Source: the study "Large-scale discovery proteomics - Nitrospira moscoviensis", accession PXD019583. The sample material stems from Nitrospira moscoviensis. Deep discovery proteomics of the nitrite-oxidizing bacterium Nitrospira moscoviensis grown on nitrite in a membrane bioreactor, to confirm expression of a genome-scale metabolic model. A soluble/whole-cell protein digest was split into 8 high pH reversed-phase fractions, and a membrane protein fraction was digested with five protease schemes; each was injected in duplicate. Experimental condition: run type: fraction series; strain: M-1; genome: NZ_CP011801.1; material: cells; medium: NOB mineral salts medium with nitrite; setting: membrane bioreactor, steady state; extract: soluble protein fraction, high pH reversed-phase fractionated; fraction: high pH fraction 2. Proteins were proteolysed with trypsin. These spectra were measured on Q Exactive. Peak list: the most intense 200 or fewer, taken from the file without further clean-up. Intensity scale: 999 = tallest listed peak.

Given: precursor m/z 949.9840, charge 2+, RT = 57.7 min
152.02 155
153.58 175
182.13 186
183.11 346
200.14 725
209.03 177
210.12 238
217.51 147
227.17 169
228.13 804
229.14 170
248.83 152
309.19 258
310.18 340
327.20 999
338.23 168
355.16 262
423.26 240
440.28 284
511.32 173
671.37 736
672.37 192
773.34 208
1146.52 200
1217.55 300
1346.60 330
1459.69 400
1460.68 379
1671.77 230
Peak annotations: 671.37 [y6] | 1146.52 [y11] | 1217.55 [y12 +A] | 1346.60 [y13 +E] | 1459.69 [y14 +L] | 228.13 [b2 +QV] | 327.20 [b3 +V] | 440.28 [b4 +I] | 210.12 [b2-H2O] | 309.19 [b3-H2O] | 310.18 [b3-NH3] | 423.26 [b4-NH3] | 200.14 [a2] | 227.17 [internal IL] | 355.16 [internal PEQ] | 229.14 [b2 13C] | 672.37 [y6 13C] | 1460.68 [y14 13C]
Suggested sequence: QVVILEADDASSPEQAVK
Match probability: 90%
Chemical formula: C81H135N21O31 | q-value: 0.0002 | From protein: Putative Leu/Ile/Val-binding protein, periplasmic-binding component of ABC transport system (NITMOv2_0197, A0A0K2G7P8) | Position in protein: 84-101 | Taxon: Nitrospira moscoviensis